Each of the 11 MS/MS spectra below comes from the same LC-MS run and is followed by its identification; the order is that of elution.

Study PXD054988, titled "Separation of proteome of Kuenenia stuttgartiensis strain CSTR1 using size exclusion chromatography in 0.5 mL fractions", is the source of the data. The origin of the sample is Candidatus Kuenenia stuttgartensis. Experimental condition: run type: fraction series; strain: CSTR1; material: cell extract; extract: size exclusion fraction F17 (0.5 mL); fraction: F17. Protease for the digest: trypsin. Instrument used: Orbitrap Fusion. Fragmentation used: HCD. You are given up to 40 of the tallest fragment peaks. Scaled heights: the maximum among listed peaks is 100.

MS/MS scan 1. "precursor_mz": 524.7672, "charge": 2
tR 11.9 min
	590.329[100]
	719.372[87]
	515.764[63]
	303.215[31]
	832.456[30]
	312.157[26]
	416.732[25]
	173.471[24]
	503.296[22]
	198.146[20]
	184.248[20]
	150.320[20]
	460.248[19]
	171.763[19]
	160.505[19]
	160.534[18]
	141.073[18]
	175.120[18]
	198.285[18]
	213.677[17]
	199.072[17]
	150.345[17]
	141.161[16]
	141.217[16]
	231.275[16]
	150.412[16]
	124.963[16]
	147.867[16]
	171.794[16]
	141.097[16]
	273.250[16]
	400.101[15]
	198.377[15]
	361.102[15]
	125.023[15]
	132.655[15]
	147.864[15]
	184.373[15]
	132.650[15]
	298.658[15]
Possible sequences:
  ESLESAEKR, probability 0.99
Calculated mass: 1047.5197 Da
Matched peaks:
| m/z | ion |
|---|---|
| 175.12 | y1 |
| 199.07 | b2-H2O |
| 303.22 | y2 |
| 312.16 | b3-H2O |
| 416.73 | y7 2+ |
| 460.25 | y8 2+ |
| 503.30 | y4 |
| 515.76 | prec-H2O 2+ |
| 590.33 | y5 |
| 719.37 | y6 |
| 832.46 | y7 |

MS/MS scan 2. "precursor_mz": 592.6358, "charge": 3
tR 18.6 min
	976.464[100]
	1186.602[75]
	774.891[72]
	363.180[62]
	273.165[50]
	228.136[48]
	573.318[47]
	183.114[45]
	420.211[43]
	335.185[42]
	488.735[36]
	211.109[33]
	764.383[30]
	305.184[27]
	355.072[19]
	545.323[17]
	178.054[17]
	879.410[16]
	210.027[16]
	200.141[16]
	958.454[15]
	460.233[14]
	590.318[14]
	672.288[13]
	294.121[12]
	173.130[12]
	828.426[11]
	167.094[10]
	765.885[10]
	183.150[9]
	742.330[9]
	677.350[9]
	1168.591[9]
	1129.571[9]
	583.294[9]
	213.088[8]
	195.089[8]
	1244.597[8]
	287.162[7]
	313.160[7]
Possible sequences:
  LNPAGHPIPDSSGIN(+0.98)GTK, probability 0.90
Calculated mass: 1774.8850 Da
Matched peaks:
| m/z | ion |
|---|---|
| 167.09 | int(GH-CO) |
| 195.09 | int(GH) |
| 200.14 | a2 |
| 211.11 | b2-NH3 |
| 213.09 | int(PD) |
| 228.14 | b2 |
| 305.18 | y3 |
| 363.18 | int(PAGH) |
| 420.21 | y4 |
| 460.23 | int(PAGHP) |
| 488.74 | y10 2+ |
| 573.32 | int(PAGHPI) |
| 590.32 | y6 |
| 677.35 | y7 |
| 764.38 | y8 |
| 765.89 | y16-H2O 2+ |
| 774.89 | y16 2+ |
| 879.41 | y9 |
| 958.45 | y10-H2O |
| 976.46 | y10 |
| 1168.59 | b12-H2O |
| 1186.60 | b12 |

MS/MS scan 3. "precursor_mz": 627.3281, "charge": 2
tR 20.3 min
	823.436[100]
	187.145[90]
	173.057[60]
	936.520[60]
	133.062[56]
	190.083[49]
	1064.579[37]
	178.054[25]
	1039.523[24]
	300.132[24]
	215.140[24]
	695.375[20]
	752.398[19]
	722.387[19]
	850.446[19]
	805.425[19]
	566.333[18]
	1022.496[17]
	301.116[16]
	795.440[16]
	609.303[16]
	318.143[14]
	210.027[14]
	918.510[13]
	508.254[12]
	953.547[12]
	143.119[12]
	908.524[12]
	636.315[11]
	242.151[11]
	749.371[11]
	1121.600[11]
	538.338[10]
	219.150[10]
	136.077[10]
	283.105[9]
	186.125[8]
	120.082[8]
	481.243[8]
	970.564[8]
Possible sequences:
  TLTLHEGALQGN, probability 0.99
Calculated mass: 1252.6412 Da
Matched peaks:
| m/z | ion |
|---|---|
| 133.06 | y1 |
| 173.06 | y2-NH3 |
| 187.15 | a2 |
| 190.08 | y2 |
| 215.14 | b2 |
| 242.15 | int(LQ) |
| 300.13 | y3-H2O |
| 301.12 | y3-NH3 |
| 318.14 | y3 |
| 481.24 | int(TLHE) |
| 538.34 | a5 |
| 566.33 | b5 |
| 695.38 | b6 |
| 752.40 | b7 |
| 795.44 | a8 |
| 805.43 | b8-H2O |
| 823.44 | b8 |
| 908.52 | a9 |
| 918.51 | b9-H2O |
| 936.52 | b9 |
| 1022.50 | y10-NH3 |
| 1039.52 | y10 |
| 1064.58 | b10 |
| 1121.60 | b11 |

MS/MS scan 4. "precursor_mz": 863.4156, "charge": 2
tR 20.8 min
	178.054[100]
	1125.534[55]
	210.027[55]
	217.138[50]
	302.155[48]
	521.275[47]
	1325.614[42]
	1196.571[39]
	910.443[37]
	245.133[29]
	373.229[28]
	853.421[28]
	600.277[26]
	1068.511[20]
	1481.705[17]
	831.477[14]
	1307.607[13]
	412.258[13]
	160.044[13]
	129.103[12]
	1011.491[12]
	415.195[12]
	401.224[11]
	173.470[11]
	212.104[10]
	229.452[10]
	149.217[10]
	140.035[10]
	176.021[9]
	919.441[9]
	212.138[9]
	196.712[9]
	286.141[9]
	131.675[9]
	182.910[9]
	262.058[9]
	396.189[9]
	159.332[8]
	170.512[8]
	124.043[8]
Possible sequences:
  MIGVEAGGTGPGVGQHAST, probability 0.99
Calculated mass: 1724.8152 Da
Matched peaks:
| m/z | ion |
|---|---|
| 212.10 | int(GPG) |
| 217.14 | a2 |
| 245.13 | b2 |
| 286.14 | int(GVE) |
| 302.16 | b3 |
| 373.23 | a4 |
| 401.22 | b4 |
| 415.20 | y4 |
| 600.28 | y6 |
| 853.42 | y9 |
| 910.44 | y10 |
| 1011.49 | y11 |
| 1068.51 | y12 |
| 1125.53 | y13 |
| 1196.57 | y14 |
| 1307.61 | y15-H2O |
| 1325.61 | y15 |
| 1481.71 | y17 |

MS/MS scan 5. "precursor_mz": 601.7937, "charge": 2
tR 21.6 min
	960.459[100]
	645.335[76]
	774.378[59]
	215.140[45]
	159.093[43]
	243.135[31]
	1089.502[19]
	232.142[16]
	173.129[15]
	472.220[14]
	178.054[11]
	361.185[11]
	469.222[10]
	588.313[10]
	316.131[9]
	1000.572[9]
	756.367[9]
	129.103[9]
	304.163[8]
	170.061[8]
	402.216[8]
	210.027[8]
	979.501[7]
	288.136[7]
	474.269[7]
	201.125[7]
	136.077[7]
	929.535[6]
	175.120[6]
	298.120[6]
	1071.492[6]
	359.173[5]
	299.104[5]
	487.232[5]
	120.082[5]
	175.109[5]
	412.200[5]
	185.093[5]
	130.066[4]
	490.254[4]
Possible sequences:
  IEWEGNIEGR, probability 0.99
Calculated mass: 1201.5728 Da
Matched peaks:
| m/z | ion |
|---|---|
| 159.09 | immonium W |
| 175.12 | y1 |
| 215.14 | a2 |
| 232.14 | y2 |
| 243.14 | b2 |
| 288.14 | int(EW-CO) |
| 298.12 | int(EW-H2O) |
| 316.13 | int(EW) |
| 361.19 | y3 |
| 472.22 | y8-NH3 2+ |
| 474.27 | y4 |
| 588.31 | y5 |
| 645.34 | y6 |
| 756.37 | y7-H2O |
| 774.38 | y7 |
| 960.46 | y8 |
| 1071.49 | y9-H2O |
| 1089.50 | y9 |

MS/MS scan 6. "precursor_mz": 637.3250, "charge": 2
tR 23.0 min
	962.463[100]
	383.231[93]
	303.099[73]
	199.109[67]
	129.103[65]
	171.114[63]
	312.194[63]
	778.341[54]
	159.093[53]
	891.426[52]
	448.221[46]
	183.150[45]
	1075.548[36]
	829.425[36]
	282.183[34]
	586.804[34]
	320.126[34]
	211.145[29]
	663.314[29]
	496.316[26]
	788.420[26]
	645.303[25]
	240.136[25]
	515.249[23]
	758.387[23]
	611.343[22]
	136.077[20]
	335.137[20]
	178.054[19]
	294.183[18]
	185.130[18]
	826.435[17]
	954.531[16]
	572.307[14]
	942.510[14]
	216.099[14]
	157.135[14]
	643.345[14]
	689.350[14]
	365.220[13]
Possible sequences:
  TPIAIDSQKWD, probability 0.99
Calculated mass: 1272.6350 Da
Matched peaks:
| m/z | ion |
|---|---|
| 157.14 | int(IA-CO) |
| 159.09 | immonium W |
| 171.11 | a2 |
| 183.15 | int(PI-CO) |
| 185.13 | int(IA) |
| 199.11 | b2 |
| 211.15 | int(PI) |
| 216.10 | int(SQ) |
| 282.18 | int(PIA) |
| 294.18 | b3-H2O |
| 312.19 | b3 |
| 320.13 | y2 |
| 365.22 | b4-H2O |
| 383.23 | b4 |
| 448.22 | y3 |
| 496.32 | b5 |
| 586.80 | y10 2+ |
| 611.34 | b6 |
| 645.30 | y5-H2O |
| 663.31 | y5 |
| 778.34 | y6 |
| 826.44 | b8 |
| 891.43 | y7 |
| 954.53 | b9 |
| 962.46 | y8 |
| 1075.55 | y9 |

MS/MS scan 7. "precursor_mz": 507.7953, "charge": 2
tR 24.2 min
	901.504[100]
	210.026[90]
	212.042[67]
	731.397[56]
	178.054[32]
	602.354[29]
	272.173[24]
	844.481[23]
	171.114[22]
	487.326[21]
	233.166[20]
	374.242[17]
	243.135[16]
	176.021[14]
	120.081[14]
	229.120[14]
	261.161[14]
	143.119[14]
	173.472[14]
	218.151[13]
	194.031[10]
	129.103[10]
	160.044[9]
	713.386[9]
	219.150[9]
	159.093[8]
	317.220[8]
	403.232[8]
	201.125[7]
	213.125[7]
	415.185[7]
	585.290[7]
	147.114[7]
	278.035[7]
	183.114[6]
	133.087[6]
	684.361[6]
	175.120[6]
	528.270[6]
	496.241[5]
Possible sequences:
  IGIEDLGVAK, probability 0.99
Calculated mass: 1013.5757 Da
Matched peaks:
| m/z | ion |
|---|---|
| 129.10 | y1-H2O |
| 143.12 | a2 |
| 147.11 | y1 |
| 171.11 | b2 |
| 201.13 | y2-NH3 |
| 218.15 | y2 |
| 229.12 | int(DL) |
| 243.14 | int(IE) |
| 317.22 | y3 |
| 374.24 | y4 |
| 415.19 | int(GIED) |
| 487.33 | y5 |
| 528.27 | b5 |
| 602.35 | y6 |
| 713.39 | y7-H2O |
| 731.40 | y7 |
| 844.48 | y8 |
| 901.50 | y9 |

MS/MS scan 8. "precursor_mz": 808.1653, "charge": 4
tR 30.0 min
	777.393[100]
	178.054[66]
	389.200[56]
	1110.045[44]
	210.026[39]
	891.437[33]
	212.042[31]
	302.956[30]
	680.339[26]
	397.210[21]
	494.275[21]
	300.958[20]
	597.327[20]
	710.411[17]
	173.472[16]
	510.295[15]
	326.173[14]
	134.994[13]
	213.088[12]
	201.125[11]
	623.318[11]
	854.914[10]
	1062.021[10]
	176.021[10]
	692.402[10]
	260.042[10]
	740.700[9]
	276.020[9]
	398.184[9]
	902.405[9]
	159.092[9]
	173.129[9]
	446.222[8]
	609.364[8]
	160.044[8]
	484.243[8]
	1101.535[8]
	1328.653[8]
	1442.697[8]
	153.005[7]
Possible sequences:
  LSPDIAIVTTPGGWISDKTESGINPGEGYVR, probability 0.90
Calculated mass: 3228.6303 Da
Matched peaks:
| m/z | ion |
|---|---|
| 159.09 | immonium W |
| 173.13 | a2 |
| 201.13 | b2 |
| 213.09 | int(PD) |
| 326.17 | int(PDI) |
| 389.20 | y7 2+ |
| 397.21 | int(PDIA) |
| 398.18 | int(PGGW) |
| 446.22 | y8 2+ |
| 494.28 | y4 |
| 510.30 | int(PDIAI) |
| 597.33 | b6 |
| 609.36 | int(PDIAIV) |
| 623.32 | y5 |
| 680.34 | y6 |
| 692.40 | b7-H2O |
| 710.41 | b7 |
| 777.39 | y7 |
| 854.91 | y16 2+ |
| 891.44 | y8 |
| 1101.54 | y21-NH3 2+ |
| 1110.05 | y21 2+ |

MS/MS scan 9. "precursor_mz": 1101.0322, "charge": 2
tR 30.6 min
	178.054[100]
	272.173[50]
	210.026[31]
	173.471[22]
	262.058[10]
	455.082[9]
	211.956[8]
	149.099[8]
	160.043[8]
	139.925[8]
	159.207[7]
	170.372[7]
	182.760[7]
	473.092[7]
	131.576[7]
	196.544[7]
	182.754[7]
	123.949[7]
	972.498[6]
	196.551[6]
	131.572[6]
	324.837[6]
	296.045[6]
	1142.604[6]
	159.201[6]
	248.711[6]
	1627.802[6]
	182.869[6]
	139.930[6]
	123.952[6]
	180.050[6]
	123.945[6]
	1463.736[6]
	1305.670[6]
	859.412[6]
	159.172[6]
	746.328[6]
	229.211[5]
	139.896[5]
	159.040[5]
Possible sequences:
  TTDTGVYASYAVILAC(+57.02)GADPR, probability 0.90
Calculated mass: 2200.0470 Da
Matched peaks:
| m/z | ion |
|---|---|
| 272.17 | y2 |
| 746.33 | y7 |
| 859.41 | y8 |
| 972.50 | y9 |
| 1142.60 | y11 |
| 1305.67 | y12 |
| 1463.74 | y14 |

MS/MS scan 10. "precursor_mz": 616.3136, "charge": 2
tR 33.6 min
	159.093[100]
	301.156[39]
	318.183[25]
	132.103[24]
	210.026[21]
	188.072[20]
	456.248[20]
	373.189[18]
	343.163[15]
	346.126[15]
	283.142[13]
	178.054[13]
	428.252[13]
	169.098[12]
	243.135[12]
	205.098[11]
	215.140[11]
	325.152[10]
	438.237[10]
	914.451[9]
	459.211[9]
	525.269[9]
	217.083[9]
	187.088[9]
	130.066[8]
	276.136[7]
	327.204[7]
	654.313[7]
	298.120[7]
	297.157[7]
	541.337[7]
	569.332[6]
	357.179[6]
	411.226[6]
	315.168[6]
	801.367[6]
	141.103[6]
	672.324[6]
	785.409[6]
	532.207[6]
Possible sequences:
  IEGGVLSEEWI, probability 0.99
Calculated mass: 1230.6132 Da
Matched peaks:
| m/z | ion |
|---|---|
| 132.10 | y1 |
| 159.09 | immonium W |
| 215.14 | a2 |
| 217.08 | int(SE) |
| 243.14 | b2 |
| 318.18 | y2 |
| 327.20 | int(GGVL) |
| 343.16 | int(EGGV) |
| 346.13 | int(SEE) |
| 357.18 | b4 |
| 428.25 | a5 |
| 438.24 | b5-H2O |
| 456.25 | b5 |
| 459.21 | int(LSEE) |
| 532.21 | int(SEEW) |
| 541.34 | a6 |
| 569.33 | b6 |
| 785.41 | b8 |
| 914.45 | b9 |

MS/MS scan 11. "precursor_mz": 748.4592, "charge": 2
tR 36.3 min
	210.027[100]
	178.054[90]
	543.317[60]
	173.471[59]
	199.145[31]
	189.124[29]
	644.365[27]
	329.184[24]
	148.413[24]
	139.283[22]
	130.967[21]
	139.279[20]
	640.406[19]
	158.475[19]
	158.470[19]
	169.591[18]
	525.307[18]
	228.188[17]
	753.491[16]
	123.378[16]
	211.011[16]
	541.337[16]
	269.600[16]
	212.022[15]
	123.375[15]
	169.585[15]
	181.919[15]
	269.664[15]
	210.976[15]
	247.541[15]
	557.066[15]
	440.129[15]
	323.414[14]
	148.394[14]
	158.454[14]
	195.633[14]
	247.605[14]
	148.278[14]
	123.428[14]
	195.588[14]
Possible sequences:
  VVITGLGLVTPVGTGL, probability 0.90
Calculated mass: 1494.9021 Da
Matched peaks:
| m/z | ion |
|---|---|
| 189.12 | y2 |
| 199.15 | b2 |
| 329.18 | y4-H2O |
| 525.31 | y6-H2O |
| 543.32 | y6 |
| 640.41 | b7 |
| 644.37 | y7 |
| 753.49 | b8 |